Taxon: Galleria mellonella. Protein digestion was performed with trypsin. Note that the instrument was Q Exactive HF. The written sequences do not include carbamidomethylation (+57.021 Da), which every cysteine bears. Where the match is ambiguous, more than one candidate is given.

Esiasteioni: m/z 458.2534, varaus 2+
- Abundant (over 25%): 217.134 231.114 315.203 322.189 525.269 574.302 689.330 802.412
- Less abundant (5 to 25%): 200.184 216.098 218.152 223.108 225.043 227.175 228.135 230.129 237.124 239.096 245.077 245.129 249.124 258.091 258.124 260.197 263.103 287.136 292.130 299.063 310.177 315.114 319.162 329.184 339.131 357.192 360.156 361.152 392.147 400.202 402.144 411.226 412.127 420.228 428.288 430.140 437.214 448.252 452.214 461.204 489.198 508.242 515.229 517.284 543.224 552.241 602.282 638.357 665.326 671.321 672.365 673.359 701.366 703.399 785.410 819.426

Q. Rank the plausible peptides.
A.
- ILDGPCIK [almost certain]

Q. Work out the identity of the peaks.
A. 227.175 = b2 | 260.197 = y2 | 315.114 = internal GPC | 420.228 = y3 | 430.140 = internal DGPC | 517.284 = y4 | 574.302 = y5 | 671.321 = y6-H2O | 689.330 = y6 | 802.412 = y7

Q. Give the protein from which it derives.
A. Chymotrypsin-C-like (LOC113512770, A0ABM3MEE9), residues 340 to 347.